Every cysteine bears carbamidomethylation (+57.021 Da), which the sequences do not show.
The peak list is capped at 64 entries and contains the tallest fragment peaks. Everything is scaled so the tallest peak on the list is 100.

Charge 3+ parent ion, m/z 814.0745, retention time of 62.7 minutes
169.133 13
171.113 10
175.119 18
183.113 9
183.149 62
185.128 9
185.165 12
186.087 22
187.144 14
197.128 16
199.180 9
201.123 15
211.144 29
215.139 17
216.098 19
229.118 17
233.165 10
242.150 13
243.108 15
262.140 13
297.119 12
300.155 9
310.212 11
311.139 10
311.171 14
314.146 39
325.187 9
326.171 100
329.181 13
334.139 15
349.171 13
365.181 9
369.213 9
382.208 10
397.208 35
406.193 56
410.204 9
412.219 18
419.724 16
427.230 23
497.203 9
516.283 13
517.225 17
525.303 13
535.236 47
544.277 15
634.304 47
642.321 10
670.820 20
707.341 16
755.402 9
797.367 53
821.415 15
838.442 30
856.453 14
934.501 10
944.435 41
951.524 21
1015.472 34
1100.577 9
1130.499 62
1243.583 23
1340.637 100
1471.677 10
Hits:
#1 ANQLSQLTLMPLDAFYVEGSDK: confident, 99%
Molecular formula: C108H170N26O36S
Theoretical neutral mass: 2439.1992 Da
Precursor mass error: +1.0 ppm
Bond coverage: 18 of 21
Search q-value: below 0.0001
Organism: Aliivibrio salmonicida
Observed mass: 2439.202 Da
Fragment matches: internal LS-18 (183.113), internal PL-28 (183.149), b2 (186.087), internal LT-28 (187.144), internal LT-18 (197.128), internal LS (201.123), internal PL (211.144), internal LT (215.139), internal SQ (216.098), internal LD (229.118), internal QL (242.150), internal NQ (243.108), y2 (262.140), b3-17 (297.119), internal LDA (300.155), internal FY (311.139), internal QLS-18 (311.171), b3 (314.146), internal PLD (326.171), internal QLS (329.181), internal DAF (334.139), y3 (349.171), internal PLDA (397.208), y4 (406.193), b4-17 (410.204), b4 (427.230), internal DAFY (497.203), y5-18 (517.225), y5 (535.236), internal PLDAF (544.277), y6 (634.304), b6 (642.321), y12^2 (670.820), internal PLDAFY (707.341), b7 (755.402), y7 (797.367), b8-18 (838.442), b8 (856.453), y8 (944.435), b9-18 (951.524), y9 (1015.472), b10 (1100.577), y10 (1130.499), y11 (1243.583), y12 (1340.637), y13 (1471.677)

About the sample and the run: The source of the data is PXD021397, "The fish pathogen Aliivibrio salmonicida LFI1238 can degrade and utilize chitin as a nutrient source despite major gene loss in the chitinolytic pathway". Sample from Aliivibrio salmonicida LFI1238. Sample details: strain: LFI1238; medium: minimal medium with 1% beta-chitin as sole carbon source; time: mid-exponential phase. Enzyme: trypsin. The peptide ions were fragmented by HCD; the mass spectrometer was Q Exactive.